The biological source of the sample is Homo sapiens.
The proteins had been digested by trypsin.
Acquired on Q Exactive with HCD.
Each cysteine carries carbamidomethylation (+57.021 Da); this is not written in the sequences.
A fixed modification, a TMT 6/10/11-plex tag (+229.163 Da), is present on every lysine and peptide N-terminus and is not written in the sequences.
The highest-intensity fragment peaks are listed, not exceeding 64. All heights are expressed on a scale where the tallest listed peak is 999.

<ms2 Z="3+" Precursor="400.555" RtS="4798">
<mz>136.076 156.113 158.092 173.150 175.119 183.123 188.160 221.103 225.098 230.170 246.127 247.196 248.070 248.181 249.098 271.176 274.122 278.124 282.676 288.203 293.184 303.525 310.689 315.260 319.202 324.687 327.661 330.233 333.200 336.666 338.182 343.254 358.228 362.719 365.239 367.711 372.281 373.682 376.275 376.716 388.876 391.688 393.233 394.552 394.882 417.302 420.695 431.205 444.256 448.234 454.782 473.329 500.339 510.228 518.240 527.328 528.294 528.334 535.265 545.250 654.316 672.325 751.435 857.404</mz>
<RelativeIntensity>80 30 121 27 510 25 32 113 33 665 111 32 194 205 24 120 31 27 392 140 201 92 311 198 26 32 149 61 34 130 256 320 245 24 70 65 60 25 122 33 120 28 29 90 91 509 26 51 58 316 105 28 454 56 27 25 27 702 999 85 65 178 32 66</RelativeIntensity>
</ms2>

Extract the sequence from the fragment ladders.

The 3+ precursor ion, m/z 400.555, has neutral mass 1198.643 Da.

We read the y series from the C-terminus, starting from water plus a proton (19.018):
y1 175.119: +156.101 = R
y2 288.203: +113.084 = L/I
y3 448.234: +160.031 = C(+57.02)
y4 535.265: +87.031 = S
y5 672.325: +137.060 = H
y7 857.404: +185.079 = tentatively A + N, or G + Q, order unknown
From: last y ion; to: whole peptide (MH+); difference: 342.25 = L/I with the terminal +229.16

From the N-terminus, the b series, with one proton (1.007) as its origin:
b1 343.254: +342.247 = L/I with the terminal +229.16
b3 528.334: +185.080 = tentatively A + N, or G + Q, order unknown

Putting the steps together: L<185.080>HSCLR. This is not a full sequence. Mass does not tell L from I, so L stands for either.

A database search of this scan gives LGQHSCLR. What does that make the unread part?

Gap 185.080 -> GQ (185.080)
Total: 1198.644 Da calculated, 1198.643 Da from the precursor.

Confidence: very high, 99%
Fragment assignments:
* 158.092 = y1-17
* 175.119 = y1
* 225.098 = internal HS
* 230.170 = tag ion
* 246.127 = internal CL-28
* 248.070 = internal SC
* 271.176 = y2-17
* 274.122 = internal CL
* 288.203 = y2
* 315.260 = a1
* 324.687 = b4-17^2
* 327.661 = y5-18^2
* 333.200 = b4^2
* 336.666 = y5^2
* 343.254 = b1
* 367.711 = b5-18^2
* 372.281 = a2
* 376.716 = b5^2
* 391.688 = y6-18^2
* 394.552 = precursor-18^3
* 394.882 = precursor-17^3
* 420.695 = y7-17^2
* 431.205 = y3-17
* 448.234 = y3
* 500.339 = a3
* 518.240 = y4-17
* 528.334 = b3
* 535.265 = y4
* 654.316 = y5-18
* 672.325 = y5
* 857.404 = y7